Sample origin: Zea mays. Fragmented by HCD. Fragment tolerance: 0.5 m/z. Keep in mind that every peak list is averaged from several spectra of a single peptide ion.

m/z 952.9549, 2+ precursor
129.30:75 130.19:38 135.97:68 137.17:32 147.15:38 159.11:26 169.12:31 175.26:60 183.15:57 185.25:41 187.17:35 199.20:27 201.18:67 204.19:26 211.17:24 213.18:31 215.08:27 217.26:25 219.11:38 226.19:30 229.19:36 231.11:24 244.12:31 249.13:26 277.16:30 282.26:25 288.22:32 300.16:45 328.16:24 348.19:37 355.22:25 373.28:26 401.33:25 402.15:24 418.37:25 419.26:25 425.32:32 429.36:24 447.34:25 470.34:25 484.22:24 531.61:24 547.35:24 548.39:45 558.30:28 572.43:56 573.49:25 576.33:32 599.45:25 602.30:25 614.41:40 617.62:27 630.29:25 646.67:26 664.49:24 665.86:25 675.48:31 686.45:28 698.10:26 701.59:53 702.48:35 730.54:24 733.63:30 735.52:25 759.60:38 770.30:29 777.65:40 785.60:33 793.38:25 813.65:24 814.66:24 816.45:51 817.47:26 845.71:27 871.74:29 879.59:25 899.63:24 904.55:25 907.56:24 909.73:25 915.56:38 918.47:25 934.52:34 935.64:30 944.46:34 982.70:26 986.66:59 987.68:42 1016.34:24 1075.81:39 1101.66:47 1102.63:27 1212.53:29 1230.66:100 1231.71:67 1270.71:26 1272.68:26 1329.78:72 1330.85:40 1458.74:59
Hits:
1. EVAFEVEDAVDEFHLR (99%)
Formula: C85H125N21O29
Share of listed intensity explained: 37%
Bonds covered: 14 of 15
Stretches of unproven order: E1-V2
Peak labels: y1 = 175.26; a2 = 201.18; b2-H2O = 211.17; b2 = 229.19; b3-H2O = 282.26; y2 = 288.22; b3 = 300.16; y3 = 425.32; b4-H2O = 429.36; b4 = 447.34; a5 = 548.39; b5-H2O = 558.30; y4 = 572.43; y4 13C = 573.49; b5 = 576.33; b6 = 675.48; y5 = 701.59; y6 = 816.45; y6 13C = 817.47; y7 = 915.56; y8 = 986.66; y8 13C = 987.68; y9 = 1101.66; y9 13C = 1102.63; y10 = 1230.66; y10 13C = 1231.71; y11 = 1329.78; y11 13C = 1330.85; y12 = 1458.74